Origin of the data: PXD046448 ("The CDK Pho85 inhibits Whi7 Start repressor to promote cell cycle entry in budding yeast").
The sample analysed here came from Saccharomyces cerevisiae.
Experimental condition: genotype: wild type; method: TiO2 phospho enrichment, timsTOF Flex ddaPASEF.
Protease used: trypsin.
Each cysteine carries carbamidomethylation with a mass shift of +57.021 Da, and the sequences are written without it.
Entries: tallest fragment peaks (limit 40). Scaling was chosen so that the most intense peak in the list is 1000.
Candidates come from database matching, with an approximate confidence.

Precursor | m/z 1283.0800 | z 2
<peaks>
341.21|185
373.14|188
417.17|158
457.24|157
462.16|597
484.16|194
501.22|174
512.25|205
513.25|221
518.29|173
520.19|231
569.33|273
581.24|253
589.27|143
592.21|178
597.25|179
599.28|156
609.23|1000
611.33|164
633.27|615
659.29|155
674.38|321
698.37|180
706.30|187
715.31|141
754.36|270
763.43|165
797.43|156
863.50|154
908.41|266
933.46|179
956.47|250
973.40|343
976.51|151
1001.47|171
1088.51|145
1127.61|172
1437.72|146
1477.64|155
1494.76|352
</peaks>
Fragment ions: 609.23 [b5], 633.27 [y5], 462.16 [b4], 1494.76 [y14], 973.40 [b9-H3PO4], 581.24 [a5], 520.19 [y4], 373.14 [y3-H2O], 592.21 [b5-NH3], 501.22 [internal IEEE], 1001.47 [y9], 1477.64 [b13], 1088.51 [y10], 715.31 [y6-NH3]
Likeliest peptide: NAEM(ox)FPS(ph)PTPPLVSPTAVIEEEN
Assignment confidence: 55%
Not ruled out: NAEM(ox)FPSPT(ph)PPLVSPTAVIEEEN, probability 35%
Source protein: Protein SRL3 (SRL3, P36167)
Location: 92-114